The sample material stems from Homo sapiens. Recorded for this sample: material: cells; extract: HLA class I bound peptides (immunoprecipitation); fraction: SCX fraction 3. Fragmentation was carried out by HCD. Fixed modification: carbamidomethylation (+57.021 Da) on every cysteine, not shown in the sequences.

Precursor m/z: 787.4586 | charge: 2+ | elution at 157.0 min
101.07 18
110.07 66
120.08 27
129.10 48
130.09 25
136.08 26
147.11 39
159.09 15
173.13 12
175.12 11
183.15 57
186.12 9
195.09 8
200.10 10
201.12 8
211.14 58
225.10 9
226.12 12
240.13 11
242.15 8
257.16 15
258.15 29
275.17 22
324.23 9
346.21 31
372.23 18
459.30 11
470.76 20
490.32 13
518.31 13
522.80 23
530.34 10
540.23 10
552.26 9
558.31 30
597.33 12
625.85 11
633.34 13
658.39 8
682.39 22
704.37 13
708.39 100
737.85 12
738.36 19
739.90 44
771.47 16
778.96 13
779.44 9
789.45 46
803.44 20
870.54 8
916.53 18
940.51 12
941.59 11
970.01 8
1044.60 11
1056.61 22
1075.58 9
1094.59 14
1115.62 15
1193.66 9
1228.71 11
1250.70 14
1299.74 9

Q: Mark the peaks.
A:
* 110.07 = imm(H)
* 211.14 = b2
* 183.15 = a2
* 129.10 = y1-18
* 147.11 = y1
* 346.21 = y3
* 558.31 = b11^2+
* 258.15 = y2-17
* 130.09 = y1-17
* 522.80 = b10^2+
* 1056.61 = y10
* 275.17 = y2
* 682.39 = y13^2+
* 803.44 = b8
* 916.53 = b9
* 101.07 = imm(Q)
* 771.47 = y7
* 257.16 = y2-18
* 1115.62 = b11
* 1250.70 = y12
* 704.37 = b7
* 490.32 = a5
* 518.31 = b5
* 633.34 = b6
* 597.33 = y11^2+
* 459.30 = y4
* 1228.71 = b12
* 941.59 = y9
* 625.85 = y12^2+
* 1044.60 = b10
* 200.10 = int QA
* 530.34 = y5
* 324.23 = b3
* 1299.74 = b13
* 1193.66 = y11
* 870.54 = y8
* 195.09 = int GH
* 242.15 = int IQ
* 658.39 = y6

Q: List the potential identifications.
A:
#1 PLLGHDAVIQALAQK (99%)

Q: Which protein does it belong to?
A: Calmodulin-regulated spectrin-associated protein 2 (CAMSAP2, Q08AD1), residues 96 to 110.

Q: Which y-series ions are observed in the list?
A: y1, y2, y3, y4, y5, y6, y7, y8, y9, y10, y11, y12 and y13.

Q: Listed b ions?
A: b2, b3, b5, b6, b7, b8, b9, b10, b11, b12 and b13.